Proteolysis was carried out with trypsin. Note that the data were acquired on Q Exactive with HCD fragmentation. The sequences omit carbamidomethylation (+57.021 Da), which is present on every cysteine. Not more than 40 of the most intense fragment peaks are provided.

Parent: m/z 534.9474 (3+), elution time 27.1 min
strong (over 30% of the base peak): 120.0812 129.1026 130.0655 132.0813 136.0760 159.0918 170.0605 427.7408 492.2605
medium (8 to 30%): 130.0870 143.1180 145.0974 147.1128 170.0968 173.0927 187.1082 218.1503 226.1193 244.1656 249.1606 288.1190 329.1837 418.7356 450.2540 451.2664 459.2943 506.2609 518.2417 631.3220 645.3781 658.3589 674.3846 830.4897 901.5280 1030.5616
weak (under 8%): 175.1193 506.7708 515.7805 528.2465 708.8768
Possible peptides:
1) WTADVEAGKWLQAK | 99%
Theoretical neutral mass: 1601.8202 Da | Precursor mass error: +0.1 ppm | Bond coverage: 9 of 13
Fragment annotation: 129.1026 -> y1-H2O | 130.0870 -> y1-NH3 | 147.1128 -> y1 | 159.0918 -> imm. W | 218.1503 -> y2 | 288.1190 -> internal TAD | 329.1837 -> y3-NH3 | 451.2664 -> y8(2+) | 459.2943 -> y4 | 645.3781 -> y5 | 658.3589 -> y12(2+) | 708.8768 -> y13(2+) | 830.4897 -> y7 | 901.5280 -> y8 | 1030.5616 -> y9